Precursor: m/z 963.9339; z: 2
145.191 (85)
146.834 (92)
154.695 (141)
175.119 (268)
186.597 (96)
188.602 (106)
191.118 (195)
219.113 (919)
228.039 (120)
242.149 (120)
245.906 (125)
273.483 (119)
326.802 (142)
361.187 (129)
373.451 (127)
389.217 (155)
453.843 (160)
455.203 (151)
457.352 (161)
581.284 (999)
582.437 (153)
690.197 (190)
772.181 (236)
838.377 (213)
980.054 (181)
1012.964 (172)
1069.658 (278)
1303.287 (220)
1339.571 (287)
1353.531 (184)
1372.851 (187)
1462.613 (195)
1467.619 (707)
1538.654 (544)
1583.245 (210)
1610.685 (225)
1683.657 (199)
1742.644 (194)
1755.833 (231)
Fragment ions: 175.119: y1 +R | 581.284: y4 +GWY | 838.377: y6 +QE | 1467.619: y11 | 1538.654: y12 +A | 219.113: b2 +FA | 389.217: b4 +VA | 191.118: a2 | 242.149: internal AVA
Matches:
- FAVAAENEQEQEGWYR | 0.90
Modifications: none; Elemental formula: C85H119N23O29; Bond coverage: 6 of 15; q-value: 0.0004; Taxon: Mus musculus; Peptide ends: one end was not made by the enzyme

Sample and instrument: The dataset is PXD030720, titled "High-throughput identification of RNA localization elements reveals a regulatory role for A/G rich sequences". Source species: Mus musculus. The protein sample was treated with trypsin for digestion. What were the spectra measured on? Q Exactive HF. Fragment peaks have been charge-reduced to 1+ wherever their charge could be determined.